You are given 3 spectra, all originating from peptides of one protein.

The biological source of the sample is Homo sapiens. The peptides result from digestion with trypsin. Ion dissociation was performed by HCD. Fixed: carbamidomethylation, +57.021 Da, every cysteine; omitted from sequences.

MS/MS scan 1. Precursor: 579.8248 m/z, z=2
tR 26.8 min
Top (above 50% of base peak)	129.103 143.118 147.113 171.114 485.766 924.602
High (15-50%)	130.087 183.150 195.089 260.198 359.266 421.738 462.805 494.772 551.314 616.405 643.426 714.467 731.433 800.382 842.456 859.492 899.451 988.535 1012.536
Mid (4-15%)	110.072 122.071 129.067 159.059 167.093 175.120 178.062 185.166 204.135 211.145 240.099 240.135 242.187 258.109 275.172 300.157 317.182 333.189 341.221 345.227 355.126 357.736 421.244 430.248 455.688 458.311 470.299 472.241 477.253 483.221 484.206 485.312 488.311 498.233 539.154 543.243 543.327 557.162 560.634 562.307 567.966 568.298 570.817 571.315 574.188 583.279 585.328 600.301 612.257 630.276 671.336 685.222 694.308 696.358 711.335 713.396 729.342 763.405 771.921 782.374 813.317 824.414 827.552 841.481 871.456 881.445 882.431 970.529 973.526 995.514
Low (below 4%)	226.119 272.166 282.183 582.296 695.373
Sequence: GLEQDKEVLK, 0.99
Annotated peaks: y1-H2O (129.10), y1-NH3 (130.09), a2 (143.12), y1 (147.11), b2 (171.11), internal EQ-H2O (240.10), y2-H2O (242.19), internal EQ (258.11), y2 (260.20), b3 (300.16), y3 (359.27), y7-H2O(2+) (421.24), y7-NH3(2+) (421.74), y7(2+) (430.25), y4-H2O (470.30), internal DKEV (472.24), y8-H2O(2+) (485.77), y4 (488.31), y8(2+) (494.77), b5 (543.24), y9(2+) (551.31), precursor-H2O(2+) (570.82), precursor-NH3(2+) (571.32), y5 (616.41), b6 (671.34), y6 (731.43), b7-H2O (782.37), b7 (800.38), y7-H2O (841.48), y7 (859.49), a8 (871.46), b8-H2O (881.45), b8-NH3 (882.43), b8 (899.45), y8-H2O (970.53), y8 (988.54), b9-NH3 (995.51), b9 (1012.54)

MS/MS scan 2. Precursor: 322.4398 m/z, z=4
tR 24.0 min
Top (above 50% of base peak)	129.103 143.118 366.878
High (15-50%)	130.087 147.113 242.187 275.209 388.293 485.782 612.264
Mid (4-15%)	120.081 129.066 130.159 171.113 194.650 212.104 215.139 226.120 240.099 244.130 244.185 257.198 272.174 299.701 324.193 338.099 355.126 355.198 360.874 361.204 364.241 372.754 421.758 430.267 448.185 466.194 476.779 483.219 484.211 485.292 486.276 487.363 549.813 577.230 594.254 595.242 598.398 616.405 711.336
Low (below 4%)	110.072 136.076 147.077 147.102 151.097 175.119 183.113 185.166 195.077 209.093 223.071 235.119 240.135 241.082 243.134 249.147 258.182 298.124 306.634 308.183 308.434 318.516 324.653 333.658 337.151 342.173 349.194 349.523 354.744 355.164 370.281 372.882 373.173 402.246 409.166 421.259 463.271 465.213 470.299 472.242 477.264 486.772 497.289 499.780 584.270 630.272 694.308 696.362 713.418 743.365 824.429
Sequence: GLEQDKEVLKK, 0.99
Annotated peaks: y1-H2O (129.10), y1-NH3 (130.09), a2 (143.12), y1 (147.11), b2 (171.11), y3(2+) (194.65), internal LE-CO (215.14), internal LK (242.19), internal LE (243.13), internal DK (244.13), y4(2+) (244.19), y2-H2O (257.20), y2-NH3 (258.18), y2 (275.21), y5-H2O(2+) (299.70), y10(4+) (308.18), y10(4+) iso1 (308.43), internal DKE-H2O (355.16), y6-NH3(2+) (364.24), y3-H2O (370.28), y6(2+) (372.75), y9(3+) (372.88), internal DKE (373.17), y3 (388.29), y7-H2O(2+) (421.26), y7-NH3(2+) (421.76), y7(2+) (430.27), internal KEVL (470.30), internal DKEV (472.24), y8-H2O(2+) (485.29), y8-NH3(2+) (485.78), y4 (487.36), y9-H2O(2+) (549.81), y5-H2O (598.40), y5 (616.41)

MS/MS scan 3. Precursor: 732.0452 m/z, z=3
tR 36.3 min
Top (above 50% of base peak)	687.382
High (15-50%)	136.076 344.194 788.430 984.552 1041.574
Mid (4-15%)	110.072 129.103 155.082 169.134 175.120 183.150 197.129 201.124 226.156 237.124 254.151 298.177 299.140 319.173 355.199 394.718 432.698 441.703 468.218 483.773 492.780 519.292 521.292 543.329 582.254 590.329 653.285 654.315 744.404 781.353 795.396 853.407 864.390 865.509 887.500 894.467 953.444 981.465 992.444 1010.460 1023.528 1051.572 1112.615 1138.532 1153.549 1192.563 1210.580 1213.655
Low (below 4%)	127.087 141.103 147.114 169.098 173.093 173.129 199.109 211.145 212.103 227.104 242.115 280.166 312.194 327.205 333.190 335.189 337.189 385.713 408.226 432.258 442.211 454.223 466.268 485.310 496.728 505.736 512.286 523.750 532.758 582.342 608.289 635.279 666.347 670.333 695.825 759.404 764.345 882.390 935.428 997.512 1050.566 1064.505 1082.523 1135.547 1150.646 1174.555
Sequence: LSPGSGGPEAQTAGPVTPASISGR, 0.99
Annotated peaks: internal PG-CO (127.09), internal PA-CO (141.10), internal PG (155.08), internal PA (169.10), internal PV-CO (169.13), internal TA (173.09), a2 (173.13), y1 (175.12), internal PV (197.13), internal TP (199.11), b2 (201.12), internal GGP (212.10), internal PE (227.10), internal SPG (242.12), internal GPV (254.15), b3-H2O (280.17), b3 (298.18), y3 (319.17), a4 (327.21), y7-H2O(2+) (335.19), b4-H2O (337.19), y7(2+) (344.19), b4 (355.20), y8-H2O(2+) (385.71), y8(2+) (394.72), y4 (432.26), internal PVTPA (466.27), y10-H2O(2+) (483.77), y10(2+) (492.78), y11-H2O(2+) (512.29), y5 (519.29), y11(2+) (521.29), y6 (590.33), y7 (687.38), y8 (788.43), b10 (853.41), y9 (887.50), b11 (981.47), y10 (984.55), y22(2+) (997.51), y11 (1041.57), b12-H2O (1064.51), b12 (1082.52), y12 (1112.62), b13-H2O (1135.55), b13 (1153.55), b14-H2O (1192.56), b14 (1210.58), y13 (1213.66)

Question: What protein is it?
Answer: Pericentrin (PCNT, O95613).